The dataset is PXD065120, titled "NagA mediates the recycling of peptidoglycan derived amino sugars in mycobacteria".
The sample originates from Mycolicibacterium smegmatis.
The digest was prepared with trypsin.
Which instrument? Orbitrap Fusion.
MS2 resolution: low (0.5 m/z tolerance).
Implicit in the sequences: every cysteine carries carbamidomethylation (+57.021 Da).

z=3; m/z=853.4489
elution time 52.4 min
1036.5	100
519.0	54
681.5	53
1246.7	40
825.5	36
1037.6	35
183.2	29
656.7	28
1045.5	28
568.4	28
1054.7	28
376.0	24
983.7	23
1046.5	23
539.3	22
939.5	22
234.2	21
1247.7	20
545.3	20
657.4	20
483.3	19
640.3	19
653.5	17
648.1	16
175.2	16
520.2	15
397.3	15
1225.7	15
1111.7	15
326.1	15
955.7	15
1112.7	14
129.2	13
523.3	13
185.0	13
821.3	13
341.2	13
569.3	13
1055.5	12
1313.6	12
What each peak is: y2 at 234.2, y5 at 539.3, y6 at 640.3, y9 at 939.5, y10 at 1036.5, y10++ at 519.0, y12 at 1246.7, b6 at 568.4, b7 at 681.5, b7++ at 341.2, b11 at 983.7, b12 at 1054.7, b13 at 1111.7, b14 at 1225.7, b15-H2O++ at 648.1, a7 at 653.5, a11 at 955.7, a1 or y1-H2O at 129.2, b9 or y8 at 825.5, b6 isotope at 569.3, y10 isotope at 1037.6, b12 isotope at 1055.5, b13 isotope at 1112.7, y12 isotope at 1247.7
Call: RAGGILISGSAAGNSPIPNNATYAASK
Confidence: firm
Mods: none; Formula: C109H180N34O37; Calculated mass: 2557.3249 Da; Error: +0.0 ppm; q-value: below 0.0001; From protein: NADP-dependent 3-hydroxy acid dehydrogenase YdfG (MSMEI_4605, I7GCS8); Species: Mycolicibacterium smegmatis; Neutral mass: 2557.325 Da; Stretches of unproven order: R1-L6, S8-A11, P16-I17, N19-A21, Y23-A25, S26-K27